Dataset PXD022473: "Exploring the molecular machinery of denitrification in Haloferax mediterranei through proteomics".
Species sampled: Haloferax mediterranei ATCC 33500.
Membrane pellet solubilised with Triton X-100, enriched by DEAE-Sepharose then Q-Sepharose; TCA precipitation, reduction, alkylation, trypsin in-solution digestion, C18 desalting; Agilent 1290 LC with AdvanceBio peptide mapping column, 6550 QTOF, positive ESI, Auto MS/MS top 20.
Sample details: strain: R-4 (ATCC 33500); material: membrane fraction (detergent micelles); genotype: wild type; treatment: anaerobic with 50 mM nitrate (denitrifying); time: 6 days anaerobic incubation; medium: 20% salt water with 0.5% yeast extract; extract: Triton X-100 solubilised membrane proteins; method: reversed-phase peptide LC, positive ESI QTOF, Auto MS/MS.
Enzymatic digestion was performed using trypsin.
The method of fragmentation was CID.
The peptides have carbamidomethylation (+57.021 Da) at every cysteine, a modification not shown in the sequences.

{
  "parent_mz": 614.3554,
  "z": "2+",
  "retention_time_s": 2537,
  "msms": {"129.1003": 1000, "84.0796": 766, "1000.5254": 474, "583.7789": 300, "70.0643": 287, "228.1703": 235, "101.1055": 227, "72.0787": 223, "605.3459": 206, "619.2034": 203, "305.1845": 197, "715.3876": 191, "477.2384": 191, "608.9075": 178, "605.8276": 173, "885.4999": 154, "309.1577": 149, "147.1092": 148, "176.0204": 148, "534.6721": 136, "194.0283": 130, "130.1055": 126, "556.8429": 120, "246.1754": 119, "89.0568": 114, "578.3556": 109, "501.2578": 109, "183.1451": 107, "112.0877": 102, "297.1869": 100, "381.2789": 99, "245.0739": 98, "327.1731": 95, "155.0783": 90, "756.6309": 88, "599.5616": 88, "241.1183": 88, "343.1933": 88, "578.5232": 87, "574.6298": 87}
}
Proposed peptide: KVN[Deamidated]GIPVVDGTK (uncertain)
What each peak is: 147.1092 [y1+] | 305.1845 [y3+] | 715.3876 [y7+] | 885.4999 [y9+] | 1000.5254 [y10+] | 228.1703 [b2+] | 343.1933 [b3+] | 129.1003 [y1-H2O+] | 501.2578 [y5-H2O+] | 101.1055 [a1+] | 605.3459 [precursor-H2O++] | 605.8276 [precursor-NH3++] | 70.0643 [P immonium] | 72.0787 [V immonium] | 84.0796 [K-NH3 immonium] | 130.1055 [y1-H2O+ M+1]